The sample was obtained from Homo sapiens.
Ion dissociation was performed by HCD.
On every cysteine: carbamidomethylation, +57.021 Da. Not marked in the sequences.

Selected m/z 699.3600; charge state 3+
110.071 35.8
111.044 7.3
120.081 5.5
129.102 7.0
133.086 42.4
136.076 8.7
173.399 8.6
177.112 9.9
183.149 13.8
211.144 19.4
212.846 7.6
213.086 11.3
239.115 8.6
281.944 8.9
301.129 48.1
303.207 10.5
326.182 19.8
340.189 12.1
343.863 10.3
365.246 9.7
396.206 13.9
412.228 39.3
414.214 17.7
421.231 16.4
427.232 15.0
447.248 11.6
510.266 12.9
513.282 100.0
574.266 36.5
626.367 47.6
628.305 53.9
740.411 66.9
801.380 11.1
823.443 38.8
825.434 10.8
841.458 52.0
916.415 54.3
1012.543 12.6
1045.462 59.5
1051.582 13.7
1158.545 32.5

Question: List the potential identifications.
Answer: HYLVLNTPLEDNIM(ox)THGL [highly likely]

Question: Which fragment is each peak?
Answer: 110.071 immonium H; 136.076 immonium Y; 183.149 int(PL-CO); 211.144 int(PL); 239.115 int(TH); 301.129 b2; 326.182 y3; 340.189 int(PLE); 396.206 b3-H2O; 412.228 b7-H2O^2+; 414.214 b3; 421.231 b7^2+; 427.232 y4; 510.266 y5-CH4SO; 513.282 b4; 574.266 y5; 626.367 b5; 628.305 y11^2+; 740.411 b6; 823.443 b7-H2O; 841.458 b7; 916.415 y8; 1045.462 y9; 1051.582 b9; 1158.545 y10

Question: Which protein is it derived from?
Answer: Mitochondrial uncoupling protein 4 (SLC25A27, O95847), residues 216 to 233.

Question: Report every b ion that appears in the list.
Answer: b2, b3, b4, b5, b6, b7 and b9.

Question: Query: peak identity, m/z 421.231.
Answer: What appears at m/z 421.231 is b7^2+, namely the first 7 residues (HYLVLNT), charge 2+.

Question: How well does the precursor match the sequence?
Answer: Calc. m/z 699.3542, error +8.3 ppm.